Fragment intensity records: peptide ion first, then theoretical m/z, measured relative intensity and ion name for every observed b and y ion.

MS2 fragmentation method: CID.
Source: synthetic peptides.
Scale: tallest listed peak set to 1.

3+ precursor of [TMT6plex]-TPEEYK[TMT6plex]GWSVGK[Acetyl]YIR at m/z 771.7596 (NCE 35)
331.218 ... 0.10 b1
451.266 ... 0.01 y3
557.313 ... 0.05 b3
603.842 ... 0.11 b6^2+
621.372 ... 0.02 y4
632.353 ... 0.06 b7^2+
678.393 ... 0.08 y5
686.356 ... 0.10 b4
725.393 ... 0.10 b8^2+
732.930 ... 0.06 y10^2+
777.462 ... 0.03 y6
814.462 ... 0.26 y11^2+
818.443 ... 0.06 b10^2+
846.953 ... 0.05 b11^2+
849.419 ... 0.02 b5
864.494 ... 0.09 y7
878.983 ... 0.15 y12^2+
932.006 ... 0.09 b12^2+
943.504 ... 0.04 y13^2+
992.031 ... 1.00 y14^2+
1013.538 ... 0.17 b13^2+
1050.573 ... 0.05 y8
1070.080 ... 0.17 b14^2+
1107.595 ... 0.07 y9

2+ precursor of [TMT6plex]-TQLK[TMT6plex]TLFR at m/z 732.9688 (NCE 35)
322.187 ... 0.05 y2
331.218 ... 0.21 b1
435.271 ... 0.08 y3
447.292 ... 0.15 y5^2+
459.276 ... 0.26 b2
465.313 ... 0.10 b4^2+
503.834 ... 0.10 y6^2+
515.837 ... 0.46 b5^2+
536.319 ... 0.21 y4
567.863 ... 0.13 y7^2+
572.361 ... 0.49 b3
645.913 ... 1.00 b7^2+
893.577 ... 0.21 y5
929.618 ... 0.18 b4
1006.661 ... 0.23 y6
1030.666 ... 0.08 b5
1134.720 ... 0.28 y7
1143.750 ... 0.21 b6
1290.819 ... 0.56 b7

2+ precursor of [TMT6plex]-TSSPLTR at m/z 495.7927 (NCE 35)
175.119 ... 0.46 y1
276.167 ... 0.05 y2
287.171 ... 0.12 y5^2+
330.687 ... 0.01 y6^2+
331.218 ... 0.19 b1
389.251 ... 0.02 y3
418.250 ... 0.17 b2
486.303 ... 0.71 y4
505.282 ... 0.56 b3
573.336 ... 0.14 y5
602.335 ... 0.03 b4
660.367 ... 0.43 y6
715.419 ... 1.00 b5
816.466 ... 0.61 b6

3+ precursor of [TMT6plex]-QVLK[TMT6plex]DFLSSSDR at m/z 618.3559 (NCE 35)
175.119 ... 0.02 y1
358.229 ... 0.06 b1
377.178 ... 0.01 y3
457.297 ... 0.04 b2
464.210 ... 0.06 y4
521.837 ... 0.52 b5^2+
551.242 ... 0.04 y5
570.381 ... 0.03 b3
595.371 ... 0.14 b6^2+
642.343 ... 0.03 y9^2+
651.913 ... 0.18 b7^2+
664.326 ... 0.03 y6
695.429 ... 0.05 b8^2+
698.885 ... 0.07 y10^2+
738.945 ... 0.04 b9^2+
748.420 ... 0.08 y11^2+
782.461 ... 0.03 b10^2+
811.394 ... 0.24 y7
839.974 ... 1.00 b11^2+
926.421 ... 0.02 y8
927.639 ... 0.02 b4

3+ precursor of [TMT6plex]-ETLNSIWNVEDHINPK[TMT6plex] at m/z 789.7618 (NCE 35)
359.213 ... 0.06 b1
376.276 ... 0.51 y1
419.261 ... 0.18 y5^2+
460.260 ... 0.04 b2
473.328 ... 1.00 y2
476.774 ... 0.08 y6^2+
541.296 ... 0.05 y7^2+
573.345 ... 0.06 b3
587.371 ... 0.83 y3
590.830 ... 0.04 y8^2+
647.851 ... 0.07 y9^2+
687.387 ... 0.08 b4
700.456 ... 0.45 y4
740.891 ... 0.10 y10^2+
774.419 ... 0.17 b5
834.415 ... 0.99 b12^2+
837.514 ... 0.13 y5
840.949 ... 0.02 y12^2+
887.504 ... 0.42 b6
890.957 ... 0.64 b13^2+
897.970 ... 0.04 y13^2+
947.978 ... 0.82 b14^2+
952.541 ... 0.11 y6
954.512 ... 0.04 y14^2+
996.505 ... 0.04 b15^2+
1005.036 ... 0.09 y15^2+
1073.583 ... 0.15 b7
1081.584 ... 0.16 y7
1180.652 ... 0.04 y8
1187.626 ... 0.10 b8
1286.694 ... 0.11 b9
1294.695 ... 0.03 y9
1415.737 ... 0.12 b10
1480.775 ... 0.02 y10
1530.764 ... 0.30 b11

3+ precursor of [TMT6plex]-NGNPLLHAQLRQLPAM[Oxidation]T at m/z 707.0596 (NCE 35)
267.101 ... 0.02 y2
416.721 ... 0.02 y7^2+
435.191 ... 0.13 y4
488.282 ... 0.11 b7^2+
515.278 ... 0.09 b3
523.801 ... 0.08 b8^2+
548.275 ... 0.02 y5
572.811 ... 0.02 y10^2+
587.830 ... 0.07 b9^2+
612.330 ... 0.02 b4
641.340 ... 0.04 y11^2+
644.372 ... 0.04 b10^2+
676.333 ... 0.02 y6
722.423 ... 0.04 b11^2+
725.414 ... 0.06 b5
786.452 ... 0.13 b12^2+
832.435 ... 0.04 y7
838.498 ... 0.14 b6
842.994 ... 1.00 b13^2+
888.483 ... 0.06 y16^2+
891.520 ... 0.01 b14^2+
927.039 ... 0.15 b15^2+
945.519 ... 0.04 y8
1000.557 ... 0.01 b16^2+
1073.577 ... 0.05 y9
1144.614 ... 0.04 y10
1281.673 ... 0.02 y11

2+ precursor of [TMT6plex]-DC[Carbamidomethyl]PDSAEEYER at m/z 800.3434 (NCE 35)
345.197 ... 0.24 b1
467.225 ... 0.18 y3
505.228 ... 0.18 b2
596.267 ... 0.26 y4
602.281 ... 0.02 b3
628.248 ... 0.02 y10^2+
717.307 ... 1.00 b4
725.310 ... 0.05 y5
804.340 ... 0.04 b5
875.377 ... 0.12 b6
883.379 ... 1.00 y7
998.406 ... 0.04 y8
1004.419 ... 0.31 b7
1095.459 ... 0.30 y9
1133.462 ... 0.32 b8
1255.490 ... 0.29 y10
1296.525 ... 0.07 b9
1425.568 ... 0.16 b10

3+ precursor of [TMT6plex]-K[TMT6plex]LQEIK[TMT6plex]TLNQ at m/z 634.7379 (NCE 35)
261.119 ... 0.16 y2
294.218 ... 0.21 b1^2+
350.760 ... 0.32 b2^2+
414.789 ... 0.58 b3^2+
475.251 ... 0.05 y4
479.310 ... 0.90 b4^2+
535.852 ... 0.42 b5^2+
700.512 ... 0.21 b2
714.481 ... 0.84 b6^2+
765.005 ... 0.53 b7^2+
821.547 ... 1.00 b8^2+
828.571 ... 0.26 b3
832.509 ... 0.37 y5
878.569 ... 0.68 b9^2+
945.593 ... 0.32 y6
957.613 ... 0.11 b4
1070.697 ... 0.05 b5
1074.636 ... 0.21 y7
1202.694 ... 0.05 y8
1315.778 ... 0.05 y9

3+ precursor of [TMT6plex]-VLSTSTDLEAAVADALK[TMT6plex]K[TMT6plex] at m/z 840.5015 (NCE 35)
329.239 ... 0.23 b1
367.270 ... 0.02 y2^2+
376.276 ... 0.38 y1
423.812 ... 0.08 y3^2+
442.323 ... 0.26 b2
459.331 ... 1.00 y4^2+
516.845 ... 0.06 y5^2+
529.355 ... 0.13 b3
552.363 ... 0.17 y6^2+
601.897 ... 0.17 y7^2+
630.402 ... 0.19 b4
637.416 ... 0.14 y8^2+
672.934 ... 0.18 y9^2+
717.434 ... 0.15 b5
733.534 ... 0.34 y2
737.456 ... 0.16 y10^2+
793.998 ... 0.71 y11^2+
818.482 ... 0.53 b6
846.618 ... 0.14 y3
851.511 ... 0.05 y12^2+
902.035 ... 0.13 y13^2+
917.655 ... 0.34 y4
933.509 ... 0.65 b7
945.551 ... 0.29 y14^2+
996.075 ... 0.16 y15^2+
1032.682 ... 0.37 y5
1039.591 ... 0.48 y16^2+
1046.593 ... 0.16 b8
1072.614 ... 0.72 b17^2+
1096.133 ... 0.40 y17^2+
1103.719 ... 0.49 y6
1175.636 ... 0.16 b9
1202.787 ... 0.16 y7
1246.673 ... 0.07 b10
1273.824 ... 0.11 y8
1317.710 ... 0.11 b11
1344.861 ... 0.08 y9
1416.778 ... 0.06 b12
1473.904 ... 0.05 y10
1487.815 ... 0.04 b13
1586.988 ... 0.02 y11
1602.842 ... 0.26 b14
1673.880 ... 0.01 b15

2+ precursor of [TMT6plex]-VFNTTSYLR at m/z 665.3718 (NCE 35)
288.203 ... 0.02 y2
329.239 ... 0.30 b1
451.266 ... 0.03 y3
476.307 ... 0.14 b2
538.298 ... 0.06 y4
590.350 ... 0.18 b3
639.346 ... 0.11 y5
691.398 ... 0.11 b4
740.394 ... 0.12 y6
792.445 ... 0.16 b5
854.437 ... 0.28 y7
879.477 ... 0.30 b6
1001.505 ... 1.00 y8
1042.541 ... 0.33 b7
1155.625 ... 0.35 b8

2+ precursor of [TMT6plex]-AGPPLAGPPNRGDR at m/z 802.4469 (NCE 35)
301.207 ... 0.02 b1
358.229 ... 0.02 b2
455.282 ... 0.01 b3
623.836 ... 0.03 y12^2+
629.367 ... 0.02 b11^2+
652.347 ... 0.04 y13^2+
665.418 ... 0.04 b5
714.364 ... 0.02 y6
715.391 ... 1.00 b13^2+
736.456 ... 0.06 b6
1257.727 ... 0.01 b11
1429.775 ... 0.22 b13